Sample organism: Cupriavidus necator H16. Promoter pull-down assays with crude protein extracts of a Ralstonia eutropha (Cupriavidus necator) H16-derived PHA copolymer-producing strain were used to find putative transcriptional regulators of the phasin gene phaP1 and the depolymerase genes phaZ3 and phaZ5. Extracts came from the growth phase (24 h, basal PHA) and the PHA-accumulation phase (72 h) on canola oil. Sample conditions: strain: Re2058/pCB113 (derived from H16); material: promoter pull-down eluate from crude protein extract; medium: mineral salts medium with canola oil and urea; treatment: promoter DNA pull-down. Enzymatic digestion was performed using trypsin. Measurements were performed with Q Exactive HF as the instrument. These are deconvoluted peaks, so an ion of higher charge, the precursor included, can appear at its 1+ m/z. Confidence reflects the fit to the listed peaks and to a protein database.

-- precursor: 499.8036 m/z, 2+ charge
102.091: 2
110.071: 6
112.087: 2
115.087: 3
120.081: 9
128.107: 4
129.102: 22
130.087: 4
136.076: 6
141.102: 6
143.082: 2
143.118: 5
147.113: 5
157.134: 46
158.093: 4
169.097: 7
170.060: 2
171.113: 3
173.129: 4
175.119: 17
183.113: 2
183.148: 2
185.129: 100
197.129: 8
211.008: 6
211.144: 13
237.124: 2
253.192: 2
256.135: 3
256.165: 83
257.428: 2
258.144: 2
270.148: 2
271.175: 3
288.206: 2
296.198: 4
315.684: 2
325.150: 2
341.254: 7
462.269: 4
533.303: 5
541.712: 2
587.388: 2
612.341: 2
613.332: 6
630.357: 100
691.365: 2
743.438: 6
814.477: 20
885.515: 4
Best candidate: LAALPASSLR
Chance of being right: 99%
Other contenders: none close
Mass error: +0.6 ppm | Cleavages seen: 8 of 9 | Protein's organism: Cupriavidus necator | Precursor neutral mass: 997.593 Da | Residues whose order the peaks leave open: none
Assigned peaks: 112.087 (imm(R-NH3)), 115.087 (internal AA-CO), 141.102 (internal PA-CO), 143.082 (internal AA), 157.134 (a(2)), 158.093 (y(1)-NH3), 169.097 (internal PA), 175.119 (y(1)), 183.148 (internal LP-CO), 185.129 (b(2)), 211.144 (internal LP), 256.165 (b(3)), 271.175 (y(2)-NH3), 288.206 (y(2)), 315.684 (y(6)^2), 462.269 (y(4)), 533.303 (y(5)), 612.341 (y(6)-H2O), 613.332 (y(6)-NH3), 630.357 (y(6)), 743.438 (y(7)), 814.477 (y(8)), 885.515 (y(9))